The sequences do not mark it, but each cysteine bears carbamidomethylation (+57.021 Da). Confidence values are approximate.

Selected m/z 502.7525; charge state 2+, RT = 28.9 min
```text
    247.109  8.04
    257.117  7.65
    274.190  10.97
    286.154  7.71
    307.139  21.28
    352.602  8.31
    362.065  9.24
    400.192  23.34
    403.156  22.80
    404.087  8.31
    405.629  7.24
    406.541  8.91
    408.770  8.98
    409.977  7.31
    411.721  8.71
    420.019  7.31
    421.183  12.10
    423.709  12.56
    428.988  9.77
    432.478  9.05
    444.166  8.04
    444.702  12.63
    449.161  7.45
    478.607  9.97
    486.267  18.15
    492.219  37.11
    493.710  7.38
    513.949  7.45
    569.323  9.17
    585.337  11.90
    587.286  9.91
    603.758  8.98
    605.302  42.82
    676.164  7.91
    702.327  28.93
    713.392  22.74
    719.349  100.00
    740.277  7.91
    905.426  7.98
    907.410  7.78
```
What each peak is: y2 = 307.139 | y3 = 421.183 | y4 = 492.219 | y5 = 605.302 | y6 = 719.349 | y7 = 905.426 | b2 = 286.154 | b3 = 400.192 | y6-NH3 = 702.327 | y7-NH3++ = 444.702
First choice: VWNLANCK (confidence 99%)
Modified residues: only the fixed ones; Formula: C44H69N13O12S; Error: -0.5 ppm; Explained intensity: 49%; Bond coverage: 6 of 7; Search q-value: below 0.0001; Taxon: Bos taurus

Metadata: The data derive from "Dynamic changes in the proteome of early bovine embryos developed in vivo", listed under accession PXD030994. Sample source (organism): Bos taurus. Embryo pools lysed, reduced, alkylated and Trypsin/LysC digested with PreOmics iST kit; one embryo-equivalent (~300 ng) on Aurora C18 nanoLC column, 120 min gradient, timsTOF Pro DDA-PASEF; spectral counting quantification. Experimental condition: strain: Holstein (donor dams); material: pooled embryos; setting: developed in vivo; time: blastocyst. The protein sample was treated with trypsin for digestion. The peptides were measured on timsTOF Pro.